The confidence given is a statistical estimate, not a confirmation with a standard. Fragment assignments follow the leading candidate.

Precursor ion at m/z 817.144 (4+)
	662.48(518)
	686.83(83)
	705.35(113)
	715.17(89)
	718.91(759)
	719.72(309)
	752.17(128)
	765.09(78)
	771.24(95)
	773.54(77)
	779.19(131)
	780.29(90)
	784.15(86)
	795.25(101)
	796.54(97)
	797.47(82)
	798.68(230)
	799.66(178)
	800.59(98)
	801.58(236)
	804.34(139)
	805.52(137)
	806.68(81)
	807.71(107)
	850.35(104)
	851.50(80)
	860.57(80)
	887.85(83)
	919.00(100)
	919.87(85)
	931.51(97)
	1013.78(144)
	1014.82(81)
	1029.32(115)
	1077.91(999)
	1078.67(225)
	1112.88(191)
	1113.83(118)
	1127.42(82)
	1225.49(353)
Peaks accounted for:
| m/z | ion |
|---|---|
| 705.35 | y(6) |
| 931.51 | y(8) |
| 1029.32 | y(18)++ |
| 1077.91 | y(19)++ |
| 718.91 | y(19)+++ |
| 1127.42 | y(20)++ |
| 1225.49 | y(22)++ |
| 1013.78 | b(10) |
| 1112.88 | b(11) |
| 784.15 | b(15)++ |
| 850.35 | y(15)++ or y(23)+++ |
| 1014.82 | b(10) isotope |
| 1113.83 | b(11) isotope |
Proposed peptides:
#1 KLM[+15.9949]SGANVPVVPGYHGDDQSHELLQSEADR [90%]
Modifications: oxidation on M3
Calculated mass: 3264.5470 Da
Matched intensity: 46%
Stretches of unproven order: K1-V8, P9-V10, G13-H15, G16-E22, Q25-R30

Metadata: Sample: Selaginella moellendorffii. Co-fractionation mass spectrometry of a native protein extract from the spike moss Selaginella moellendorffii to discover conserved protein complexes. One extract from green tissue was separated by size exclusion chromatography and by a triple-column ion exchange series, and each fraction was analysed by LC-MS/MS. Experimental condition: run type: fraction series; material: green tissue; extract: native protein extract, size exclusion chromatography; fraction: SEC fraction 12. Protein digestion was performed with trypsin. Tandem mass spectra were obtained on Orbitrap Fusion Lumos. The fragment scans are low resolution (about ±0.5 m/z).